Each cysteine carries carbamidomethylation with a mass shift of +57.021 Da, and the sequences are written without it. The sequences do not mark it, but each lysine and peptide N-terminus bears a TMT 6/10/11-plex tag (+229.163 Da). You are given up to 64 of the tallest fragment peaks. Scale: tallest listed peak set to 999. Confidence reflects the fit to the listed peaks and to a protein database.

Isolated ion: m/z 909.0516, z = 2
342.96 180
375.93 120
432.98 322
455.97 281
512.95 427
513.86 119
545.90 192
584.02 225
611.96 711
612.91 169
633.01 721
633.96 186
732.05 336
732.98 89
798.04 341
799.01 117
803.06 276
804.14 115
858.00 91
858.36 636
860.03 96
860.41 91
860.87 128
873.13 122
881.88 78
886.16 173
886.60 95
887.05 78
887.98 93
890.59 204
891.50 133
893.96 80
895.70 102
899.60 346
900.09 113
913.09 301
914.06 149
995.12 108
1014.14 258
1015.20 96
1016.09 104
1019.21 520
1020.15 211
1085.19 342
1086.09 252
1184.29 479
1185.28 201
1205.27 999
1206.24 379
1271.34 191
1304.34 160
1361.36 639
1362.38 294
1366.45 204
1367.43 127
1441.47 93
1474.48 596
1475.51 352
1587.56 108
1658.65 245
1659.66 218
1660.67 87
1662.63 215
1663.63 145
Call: ILGVWDTAVSLGK
Confidence: 99%
PTMs: only the fixed ones | Elemental formula: C79[13C]8H143N17[15N]2O22 | Monoisotopic mass: 1816.0864 Da | Share of listed intensity explained: 78% | Bond coverage: 12 of 12 | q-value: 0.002 | From protein: Retroviral-like aspartic protease 1 (ASPRV1, Q53RT3) | Location: 253-265 | Species: Homo sapiens | Residues whose order the peaks leave open: none
Assigned peaks: 375.93 (y1) | 432.98 (y2) | 545.90 (y3) | 633.01 (y4) | 732.05 (y5) | 803.06 (y6) | 1019.21 (y8) | 1205.27 (y9) | 1304.34 (y10) | 1361.36 (y11) | 1474.48 (y12) | 342.96 (b1) | 455.97 (b2) | 512.95 (b3) | 611.96 (b4) | 798.04 (b5) | 913.09 (b6) | 1014.14 (b7) | 1085.19 (b8) | 1184.29 (b9) | 1271.34 (b10) | 1441.47 (b12) | 886.16 (y7-18) | 1366.45 (b11-18) | 584.02 (a4) | 899.60 (precursor-18^2+) | 513.86 (b3 M+1) | 612.91 (b4 M+1) | 633.96 (y4 M+1) | 732.98 (y5 M+1) | 799.01 (b5 M+1) | 804.14 (y6 M+1) | 914.06 (b6 M+1) | 1015.20 (b7 M+1) | 1020.15 (y8 M+1) | 1086.09 (b8 M+1) | 1185.28 (b9 M+1) | 1206.24 (y9 M+1) | 1362.38 (y11 M+1) | 1367.43 (b11-18 M+1) | 1475.51 (y12 M+1)

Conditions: Origin (species): Homo sapiens. Conditions of this sample: material: lens capsule; fraction: 40% acetonitrile elution step. Digestion protease: trypsin. Note that the data were acquired on Orbitrap Fusion with CID fragmentation. Fragment m/z values are accurate only to about 0.5.